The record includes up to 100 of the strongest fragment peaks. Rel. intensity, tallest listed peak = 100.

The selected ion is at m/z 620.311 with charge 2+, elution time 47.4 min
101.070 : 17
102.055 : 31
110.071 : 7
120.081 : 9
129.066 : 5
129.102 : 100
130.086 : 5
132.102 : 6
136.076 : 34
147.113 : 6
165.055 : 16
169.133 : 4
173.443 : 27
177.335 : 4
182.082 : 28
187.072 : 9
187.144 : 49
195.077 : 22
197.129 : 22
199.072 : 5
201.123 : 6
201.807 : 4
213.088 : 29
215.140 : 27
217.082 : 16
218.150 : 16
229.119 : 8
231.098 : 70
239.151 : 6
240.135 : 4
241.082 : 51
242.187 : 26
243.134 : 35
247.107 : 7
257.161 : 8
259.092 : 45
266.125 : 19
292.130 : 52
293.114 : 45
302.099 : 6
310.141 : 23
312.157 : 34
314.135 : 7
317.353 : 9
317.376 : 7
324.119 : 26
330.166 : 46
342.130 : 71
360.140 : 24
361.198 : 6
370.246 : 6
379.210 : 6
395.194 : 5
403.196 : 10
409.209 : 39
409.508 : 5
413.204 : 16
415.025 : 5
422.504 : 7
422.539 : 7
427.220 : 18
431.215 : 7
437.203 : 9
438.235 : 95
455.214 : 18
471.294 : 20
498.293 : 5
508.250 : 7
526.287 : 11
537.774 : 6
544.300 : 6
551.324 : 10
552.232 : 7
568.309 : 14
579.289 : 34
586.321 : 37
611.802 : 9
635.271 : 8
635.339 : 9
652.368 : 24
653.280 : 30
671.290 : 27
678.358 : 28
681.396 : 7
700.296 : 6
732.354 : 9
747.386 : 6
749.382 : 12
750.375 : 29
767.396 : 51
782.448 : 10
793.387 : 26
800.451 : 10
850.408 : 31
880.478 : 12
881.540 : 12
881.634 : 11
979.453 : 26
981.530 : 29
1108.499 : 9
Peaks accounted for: 182.082: y1 +Y; 310.141: y2 +Q; 438.235: y3 +K; 551.324: y4 +I; 652.368: y5 +T; 767.396: y6 +D; 880.478: y7 +L; 981.530: y8 +T; 259.092: b2 +EE; 360.140: b3 +T; 292.130: y2-H2O; 293.114: y2-NH3; 635.339: y5-NH3; 749.382: y6-H2O; 750.375: y6-NH3; 241.082: b2-H2O; 342.130: b3-H2O; 455.214: b4-H2O; 671.290: b6-H2O; 102.055: a1; 231.098: a2; 611.802: p-NH3 2+; 312.157: TLD-H2O internal; 330.166: TLD internal; 370.246: IKQ internal; 431.215: TLDT internal; 471.294: TIKQ internal; 101.070: imm(Q); 136.076: imm(Y)
ID: EETLDTIKQY
ID confidence: 99%
Monoisotopic mass: 1238.6030 Da
Bond coverage: 8 of 9
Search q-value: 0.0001
Stretches of unproven order: none
Looks chimeric with: HQIEAVDGEEL/2 at m/z 620.30, with 132.102: y1; 266.125: b2; 379.210: b3; 508.250: b4; 579.289: b5; 678.358: b6; 793.387: b7; 850.408: b8; 979.453: b9; 1108.499: b10

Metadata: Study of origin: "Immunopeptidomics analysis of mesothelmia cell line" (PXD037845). Sample from Homo sapiens. Peptides analyzed as is, no protease digest. Mass spectrometer: Orbitrap Fusion.